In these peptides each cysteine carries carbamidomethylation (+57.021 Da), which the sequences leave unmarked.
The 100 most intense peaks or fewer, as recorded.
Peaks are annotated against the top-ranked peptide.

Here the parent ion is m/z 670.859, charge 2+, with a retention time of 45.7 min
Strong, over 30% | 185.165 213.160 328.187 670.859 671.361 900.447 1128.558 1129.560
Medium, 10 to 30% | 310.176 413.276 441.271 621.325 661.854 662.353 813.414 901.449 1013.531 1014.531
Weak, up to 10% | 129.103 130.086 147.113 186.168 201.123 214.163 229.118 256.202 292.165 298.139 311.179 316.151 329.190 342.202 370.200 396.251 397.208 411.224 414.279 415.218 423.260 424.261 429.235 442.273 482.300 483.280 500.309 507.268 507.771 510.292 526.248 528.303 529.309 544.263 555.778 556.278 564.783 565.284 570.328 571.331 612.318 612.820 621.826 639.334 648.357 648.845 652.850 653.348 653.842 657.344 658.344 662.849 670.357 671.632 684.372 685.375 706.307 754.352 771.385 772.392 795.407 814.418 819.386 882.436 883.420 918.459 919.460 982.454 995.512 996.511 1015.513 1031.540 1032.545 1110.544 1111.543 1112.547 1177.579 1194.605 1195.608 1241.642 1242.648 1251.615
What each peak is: 147.113 y1 +K, 310.176 y2 +Y, 423.260 y3 +L, 570.328 y4 +F, 684.372 y5 +N, 813.414 y6 +E, 900.447 y7 +S, 1013.531 y8 +L, 507.268 y8++, 1128.558 y9 +D, 564.783 y9++, 1241.642 y10 +L, 621.325 y10++, 213.160 b2 +VL, 328.187 b3 +D, 441.271 b4 +L, 528.303 b5 +S, 657.344 b6 +E, 771.385 b7 +N, 918.459 b8 +F, 1031.540 b9 +L, 1194.605 b10 +Y, 129.103 y1-H2O, 130.086 y1-NH3, 292.165 y2-H2O, 795.407 y6-H2O, 882.436 y7-H2O, 883.420 y7-NH3, 995.512 y8-H2O, 996.511 y8-NH3, 1110.544 y9-H2O, 555.778 y9-H2O++, 612.318 y10-H2O++, 510.292 b5-H2O, 639.334 b6-H2O, 1177.579 b10-NH3, 185.165 a2, 413.276 a4, 500.309 a5, 661.854 prec-H2O++, 670.859 prec++, 201.123 int(LS), 229.118 int(LD), 298.139 int(DLS-H2O), 316.151 int(DLS), 342.202 int(LDL), 429.235 int(LDLS), 186.168 a2 M+1, 214.163 b2 M+1, 311.179 y2 M+1, 329.190 b3 M+1, 414.279 a4 M+1, 424.261 y3 M+1, 442.273 b4 M+1, 507.771 y8++ M+1, 529.309 b5 M+1, 556.278 y9-H2O++ M+1, 565.284 y9++ M+1, 571.331 y4 M+1, 612.820 y10-H2O++ M+1, 621.826 y10++ M+1, 658.344 b6 M+1, 662.353 prec-H2O++ M+1, 662.849 prec-H2O++ M+2, 671.361 prec++ M+1, 685.375 y5 M+1, 772.392 b7 M+1, 814.418 y6 M+1, 901.449 y7 M+1, 919.460 b8 M+1, 1014.531 y8 M+1, 1032.545 b9 M+1, 1111.543 y9-H2O M+1, 1112.547 y9-H2O M+2, 1129.560 y9 M+1, 1195.608 b10 M+1, 1242.648 y10 M+1
Assignment: VLDLSENFLYK, probability 0.99
Modifications: none
Formula: C63H97N13O19
Theoretical neutral mass: 1339.7024 Da
Backbone bonds with an ion: 10 of 10
Observed mass: 1339.703 Da
Residues whose order the peaks leave open: none

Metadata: Sample conditions: run type: standard. Fragment ions were generated by HCD. Sample: chemically synthesised peptides.